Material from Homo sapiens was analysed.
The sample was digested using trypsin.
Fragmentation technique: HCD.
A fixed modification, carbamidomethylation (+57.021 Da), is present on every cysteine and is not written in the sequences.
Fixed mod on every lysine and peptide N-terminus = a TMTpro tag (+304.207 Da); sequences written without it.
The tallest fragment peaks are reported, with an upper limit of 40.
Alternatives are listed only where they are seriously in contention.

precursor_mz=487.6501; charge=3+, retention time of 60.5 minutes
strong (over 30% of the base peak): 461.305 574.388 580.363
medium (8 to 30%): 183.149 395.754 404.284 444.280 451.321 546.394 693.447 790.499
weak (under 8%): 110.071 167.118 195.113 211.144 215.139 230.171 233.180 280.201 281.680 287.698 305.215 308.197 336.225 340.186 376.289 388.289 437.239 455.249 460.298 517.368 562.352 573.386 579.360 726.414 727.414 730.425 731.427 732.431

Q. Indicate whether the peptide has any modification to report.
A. No modifications to list.

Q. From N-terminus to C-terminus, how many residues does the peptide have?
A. Residue count: 8.

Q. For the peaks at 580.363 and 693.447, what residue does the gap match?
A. The match is leucine or isoleucine (L/I): gap 113.084, residue mass 113.084.

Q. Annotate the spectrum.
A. b3+ (574.388); b2+ (461.305); y2+ (580.363); a3+ (546.394); y4+ (790.499); y1+ (451.321); y3+ (693.447); y5++ (444.280); b1+ (404.284); int(LP-CO) (183.149); y4++ (395.754); tag ion (305.215); y2-H2O+ (562.352); int(LP) (211.144); a1+ (376.289); int(PPLE) (437.239); int(PP) (195.113); int(LPP) (308.197); int(PLE) (340.186); int(PP-CO) (167.118); y2-H2O++ (281.680)

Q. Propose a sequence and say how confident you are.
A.
#1 VGLPPLEK	0.99